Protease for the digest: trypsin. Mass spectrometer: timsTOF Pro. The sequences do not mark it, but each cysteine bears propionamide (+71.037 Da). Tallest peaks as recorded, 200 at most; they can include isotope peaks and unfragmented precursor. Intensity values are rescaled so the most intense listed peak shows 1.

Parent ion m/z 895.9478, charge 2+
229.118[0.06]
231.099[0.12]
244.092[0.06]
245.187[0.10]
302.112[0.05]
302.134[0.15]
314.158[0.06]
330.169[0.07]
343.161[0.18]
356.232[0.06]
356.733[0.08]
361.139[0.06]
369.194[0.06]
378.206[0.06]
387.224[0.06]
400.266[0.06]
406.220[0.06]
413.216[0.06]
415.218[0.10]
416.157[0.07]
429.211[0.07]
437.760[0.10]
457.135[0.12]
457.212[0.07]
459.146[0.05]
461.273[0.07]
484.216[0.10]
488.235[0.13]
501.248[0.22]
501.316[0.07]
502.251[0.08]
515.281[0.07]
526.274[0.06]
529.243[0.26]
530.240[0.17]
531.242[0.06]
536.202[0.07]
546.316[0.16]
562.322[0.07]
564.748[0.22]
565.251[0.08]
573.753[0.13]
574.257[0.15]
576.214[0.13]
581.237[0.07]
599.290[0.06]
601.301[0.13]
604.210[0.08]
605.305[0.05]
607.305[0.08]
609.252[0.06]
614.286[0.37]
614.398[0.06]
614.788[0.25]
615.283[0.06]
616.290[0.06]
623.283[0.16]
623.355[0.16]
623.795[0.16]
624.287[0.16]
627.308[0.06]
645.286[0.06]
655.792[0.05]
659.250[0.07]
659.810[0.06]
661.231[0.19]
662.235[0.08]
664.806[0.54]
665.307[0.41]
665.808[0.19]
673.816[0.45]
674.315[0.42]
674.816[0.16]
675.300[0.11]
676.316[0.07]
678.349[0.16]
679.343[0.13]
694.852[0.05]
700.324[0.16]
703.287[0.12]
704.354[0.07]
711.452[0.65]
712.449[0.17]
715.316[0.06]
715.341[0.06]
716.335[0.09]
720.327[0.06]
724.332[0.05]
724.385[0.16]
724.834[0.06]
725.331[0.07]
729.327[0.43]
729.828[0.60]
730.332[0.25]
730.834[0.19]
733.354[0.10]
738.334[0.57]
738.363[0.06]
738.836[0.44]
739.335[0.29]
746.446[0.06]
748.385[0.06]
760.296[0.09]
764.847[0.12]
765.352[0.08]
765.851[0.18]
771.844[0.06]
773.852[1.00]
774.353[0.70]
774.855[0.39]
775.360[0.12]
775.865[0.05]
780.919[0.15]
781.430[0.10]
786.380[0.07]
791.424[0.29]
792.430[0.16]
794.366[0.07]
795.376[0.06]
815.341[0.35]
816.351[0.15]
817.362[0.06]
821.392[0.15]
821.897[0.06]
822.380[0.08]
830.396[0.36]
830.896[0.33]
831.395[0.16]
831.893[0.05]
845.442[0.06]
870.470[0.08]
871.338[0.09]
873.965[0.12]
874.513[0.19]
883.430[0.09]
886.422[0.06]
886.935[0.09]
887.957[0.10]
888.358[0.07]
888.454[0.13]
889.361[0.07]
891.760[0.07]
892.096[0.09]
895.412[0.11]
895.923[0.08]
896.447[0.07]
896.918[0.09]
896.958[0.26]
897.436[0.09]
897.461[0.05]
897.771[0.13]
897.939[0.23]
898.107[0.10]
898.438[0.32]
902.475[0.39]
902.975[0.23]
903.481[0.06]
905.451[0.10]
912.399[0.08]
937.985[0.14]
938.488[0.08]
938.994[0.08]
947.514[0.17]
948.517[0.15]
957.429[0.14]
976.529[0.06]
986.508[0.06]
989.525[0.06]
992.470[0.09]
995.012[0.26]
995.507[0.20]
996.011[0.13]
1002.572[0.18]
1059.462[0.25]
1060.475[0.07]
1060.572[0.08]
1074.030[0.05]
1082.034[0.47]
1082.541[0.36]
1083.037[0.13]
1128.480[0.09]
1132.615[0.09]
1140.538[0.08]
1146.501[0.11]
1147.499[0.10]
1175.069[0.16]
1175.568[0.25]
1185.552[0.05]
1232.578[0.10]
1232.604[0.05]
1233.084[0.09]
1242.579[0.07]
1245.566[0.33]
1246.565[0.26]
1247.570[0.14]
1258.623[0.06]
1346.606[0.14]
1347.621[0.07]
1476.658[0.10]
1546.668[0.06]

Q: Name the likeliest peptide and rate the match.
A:
* RPSANCDPFSVTEALI	99%

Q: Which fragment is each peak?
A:
773.85: b14^2
774.35: b14^2 iso1
729.83: b13-17^2
738.33: b13^2
664.81: b12-18^2
673.82: b12^2
738.84: b13^2 iso1
729.33: b13-18^2
674.32: b12^2 iso1
665.31: b12-18^2 iso1
774.86: b14^2 iso2
614.29: b11-18^2
830.40: b15^2
815.34: b7
830.90: b15^2 iso1
1245.57: b11
739.34: b13^2 iso2
1246.57: b11 iso1
730.33: b13-17^2 iso1
1059.46: b9
614.79: b11-18^2 iso1
564.75: b10-18^2
665.81: b12-18^2 iso2
730.83: b13-17^2 iso2
530.24: b9^2
674.82: b12^2 iso2
700.32: b6
623.28: b11^2
546.32: y5
831.40: b15^2 iso2
821.39: b15-18^2
816.35: b7 iso1
302.13: int. TEA
574.26: b10^2 iso1
1346.61: b12
1247.57: b11 iso2
573.75: b10^2
775.36: b14^2 iso3
231.10: int. TE
764.85: b14-18^2
1146.50: b10
245.19: y2
415.22: int. TEAL
1147.50: b10 iso1
1128.48: b10-18
886.94: precursor-18^2
565.25: b10-18^2 iso1
912.40: b8
765.35: b14-18^2 iso1
659.25: int. PSANCD
821.90: b15-18^2 iso1
1546.67: b14
526.27: b5
976.53: y9
817.36: b7 iso2
831.89: b15^2 iso3

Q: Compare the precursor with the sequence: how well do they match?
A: Expected m/z 895.9407; deviation +7.9 ppm.